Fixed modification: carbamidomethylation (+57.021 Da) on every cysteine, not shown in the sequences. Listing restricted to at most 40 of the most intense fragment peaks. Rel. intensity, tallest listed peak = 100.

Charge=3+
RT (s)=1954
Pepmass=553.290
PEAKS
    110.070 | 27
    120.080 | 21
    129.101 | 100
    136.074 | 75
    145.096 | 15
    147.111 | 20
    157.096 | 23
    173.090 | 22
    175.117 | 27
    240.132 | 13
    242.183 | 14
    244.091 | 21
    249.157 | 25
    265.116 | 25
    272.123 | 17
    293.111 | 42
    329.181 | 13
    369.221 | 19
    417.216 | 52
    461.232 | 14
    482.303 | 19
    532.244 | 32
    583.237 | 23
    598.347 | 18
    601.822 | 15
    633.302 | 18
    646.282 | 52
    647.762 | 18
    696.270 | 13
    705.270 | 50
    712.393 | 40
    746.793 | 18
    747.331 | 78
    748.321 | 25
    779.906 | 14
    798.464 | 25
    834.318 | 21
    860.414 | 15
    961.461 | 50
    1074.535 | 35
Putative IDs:
- (+42.01)-GNKNKITITNDQNR | secure, 99%
PTMs: acetylation on the N-terminus | Calculated mass: 1656.8543 Da | Matched intensity: 33% | Cleavages seen: 10 of 13 | From protein: Endoplasmic reticulum chaperone BiP (HSPA5, P11021) | Protein positions: 519-532 | Protein's organism: Homo sapiens | Precursor neutral mass: 1656.848 Da | Residues whose order the peaks leave open: N2-N4, Q12-N13
Ions assigned:
747.331: y6
646.282: y5
417.216: y3
961.461: y8
1074.535: y9
532.244: y4
175.117: y1
601.822: y10++
860.414: y7
779.906: y13++
329.181: int ITN

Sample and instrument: Sample from Homo sapiens. Note that fragmentation was by HCD.